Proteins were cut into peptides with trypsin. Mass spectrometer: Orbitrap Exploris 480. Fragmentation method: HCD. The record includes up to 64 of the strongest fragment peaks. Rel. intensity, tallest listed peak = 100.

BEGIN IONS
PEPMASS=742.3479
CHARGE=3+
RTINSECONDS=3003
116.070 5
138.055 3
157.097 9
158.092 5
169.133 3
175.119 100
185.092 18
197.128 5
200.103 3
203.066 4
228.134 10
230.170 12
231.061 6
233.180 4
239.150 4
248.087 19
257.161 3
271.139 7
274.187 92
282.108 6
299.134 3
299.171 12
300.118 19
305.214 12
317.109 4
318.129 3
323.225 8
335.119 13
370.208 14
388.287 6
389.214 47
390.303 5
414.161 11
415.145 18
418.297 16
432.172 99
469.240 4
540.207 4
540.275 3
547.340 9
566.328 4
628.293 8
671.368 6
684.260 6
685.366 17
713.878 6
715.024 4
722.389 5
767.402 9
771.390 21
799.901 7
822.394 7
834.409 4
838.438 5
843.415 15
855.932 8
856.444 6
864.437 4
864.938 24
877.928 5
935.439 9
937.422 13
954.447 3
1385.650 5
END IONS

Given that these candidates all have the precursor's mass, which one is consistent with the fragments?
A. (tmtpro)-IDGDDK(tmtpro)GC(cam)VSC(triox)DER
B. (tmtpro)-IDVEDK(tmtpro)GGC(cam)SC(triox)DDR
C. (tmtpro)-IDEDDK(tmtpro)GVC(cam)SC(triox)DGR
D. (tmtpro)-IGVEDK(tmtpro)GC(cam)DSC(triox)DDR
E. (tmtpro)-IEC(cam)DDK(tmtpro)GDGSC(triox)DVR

It is E, (tmtpro)-IEC(cam)DDK(tmtpro)GDGSC(triox)DVR. b and y ion matches: 2 for A, 2 for B, 3 for C, 2 for D and 14 for E.

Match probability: 90%
Marked peaks:
  158.09 y1-NH3
  175.12 y1
  203.07 int. DD-CO
  231.06 int. DD
  257.16 y2-NH3
  274.19 y2
  305.21 cleaved tag
  317.11 int. GDGS
  389.21 y3
  390.30 a1
  418.30 b1
  540.21 y4
  547.34 b2
  684.26 y6
  685.37 b6^2+
  713.88 b7^2+
  771.39 b8^2+
  799.90 b9^2+
  822.39 b4
  834.41 b10-H2O^2+
  843.42 b10^2+
  937.42 b5